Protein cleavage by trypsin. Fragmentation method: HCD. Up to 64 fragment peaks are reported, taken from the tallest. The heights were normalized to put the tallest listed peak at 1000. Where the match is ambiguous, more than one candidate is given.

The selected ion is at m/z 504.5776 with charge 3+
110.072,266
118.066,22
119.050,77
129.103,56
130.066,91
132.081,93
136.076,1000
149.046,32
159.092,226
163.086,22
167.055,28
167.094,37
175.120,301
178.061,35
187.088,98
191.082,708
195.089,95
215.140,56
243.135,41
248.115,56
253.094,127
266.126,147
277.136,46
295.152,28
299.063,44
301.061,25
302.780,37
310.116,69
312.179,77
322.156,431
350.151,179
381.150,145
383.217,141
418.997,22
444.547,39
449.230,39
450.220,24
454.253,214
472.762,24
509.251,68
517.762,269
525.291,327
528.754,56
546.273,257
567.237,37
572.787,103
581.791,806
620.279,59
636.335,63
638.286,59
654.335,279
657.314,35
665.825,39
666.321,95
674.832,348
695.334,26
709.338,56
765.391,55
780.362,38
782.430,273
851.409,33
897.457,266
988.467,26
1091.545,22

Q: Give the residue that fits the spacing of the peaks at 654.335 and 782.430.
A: Here the gap is 128.095, a match for lysine (K) with its residue mass of 128.095.

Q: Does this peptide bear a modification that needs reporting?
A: None to report.

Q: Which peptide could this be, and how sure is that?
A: YWAGHDKEAAAHR (high)

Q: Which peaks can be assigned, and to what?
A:
m/z 175.120: y1 +R
m/z 312.179: y2 +H
m/z 383.217: y3 +A
m/z 454.253: y4 +A
m/z 525.291: y5 +A
m/z 654.335: y6 +E
m/z 782.430: y7 +K
m/z 897.457: y8 +D
m/z 449.230: y8(2+)
m/z 517.762: y9(2+) +H
m/z 1091.545: y10 +G
m/z 546.273: y10(2+)
m/z 581.791: y11(2+) +A
m/z 674.832: y12(2+) +W
m/z 450.220: y12(3+)
m/z 350.151: b2 +YW
m/z 295.152: y2-NH3
m/z 509.251: y9-NH3(2+)
m/z 572.787: y11-H2O(2+)
m/z 665.825: y12-H2O(2+)
m/z 666.321: y12-NH3(2+)
m/z 322.156: a2
m/z 167.094: internal GH-CO
m/z 195.089: internal GH
m/z 253.094: internal HD
m/z 266.126: internal AGH
m/z 310.116: internal GHD
m/z 110.072: imm. H
m/z 136.076: imm. Y
m/z 159.092: imm. W